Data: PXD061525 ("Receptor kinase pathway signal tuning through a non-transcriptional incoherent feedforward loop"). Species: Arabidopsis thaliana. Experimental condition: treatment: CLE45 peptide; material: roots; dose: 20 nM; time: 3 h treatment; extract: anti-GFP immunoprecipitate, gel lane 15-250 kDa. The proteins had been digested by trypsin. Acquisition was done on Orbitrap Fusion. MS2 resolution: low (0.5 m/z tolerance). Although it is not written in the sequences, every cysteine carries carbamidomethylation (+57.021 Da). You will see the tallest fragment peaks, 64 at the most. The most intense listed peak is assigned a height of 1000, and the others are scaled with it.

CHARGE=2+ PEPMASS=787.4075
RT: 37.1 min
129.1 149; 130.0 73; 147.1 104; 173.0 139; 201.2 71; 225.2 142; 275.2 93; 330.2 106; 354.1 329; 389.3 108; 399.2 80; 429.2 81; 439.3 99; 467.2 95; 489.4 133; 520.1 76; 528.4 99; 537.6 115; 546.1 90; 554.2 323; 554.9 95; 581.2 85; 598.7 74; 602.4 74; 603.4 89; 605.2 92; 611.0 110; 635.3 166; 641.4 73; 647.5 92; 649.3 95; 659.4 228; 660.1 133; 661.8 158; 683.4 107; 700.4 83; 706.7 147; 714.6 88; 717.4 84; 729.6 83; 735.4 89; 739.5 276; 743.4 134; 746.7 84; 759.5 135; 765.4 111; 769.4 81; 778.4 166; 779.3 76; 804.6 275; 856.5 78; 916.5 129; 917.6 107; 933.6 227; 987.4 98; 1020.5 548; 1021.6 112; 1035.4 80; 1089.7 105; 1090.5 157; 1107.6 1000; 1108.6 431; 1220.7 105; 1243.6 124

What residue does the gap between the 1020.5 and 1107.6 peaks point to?
For a gap of 87.1, the match is serine (S), with residue mass 87.0.

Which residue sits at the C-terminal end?
It is lysine (K).

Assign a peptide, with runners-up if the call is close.
1) (-17.03)-QLEISSESNNTLKK (confidence 99%)

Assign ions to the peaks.
147.1 [y1] | 275.2 [y2] | 489.4 [y4] | 603.4 [y5] | 717.4 [y6] | 804.6 [y7] | 933.6 [y8] | 1020.5 [y9] | 1107.6 [y10] | 1220.7 [y11] | 611.0 [y11²⁺] | 225.2 [b2] | 354.1 [b3] | 467.2 [b4] | 554.2 [b5] | 641.4 [b6] | 714.6 [b13²⁺] | 129.1 [y1-H2O] | 700.4 [y6-NH3] | 916.5 [y8-NH3] | 1090.5 [y10-NH3] | 439.3 [a4] | 778.4 [p-H2O²⁺] | 1021.6 [y9 iso1] | 1108.6 [y10 iso1]

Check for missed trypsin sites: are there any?
1 missed, following K13.

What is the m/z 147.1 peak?
The peak at m/z 147.1 is y1: the last residue (K), charge 1+.

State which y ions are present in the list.
y1, y2, y4, y5, y6, y7, y8, y9, y10 and y11.

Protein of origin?
Nitrate reductase [NADH] 1 (NIA1, P11832), residues 521 to 534 (shared; other genes: 2).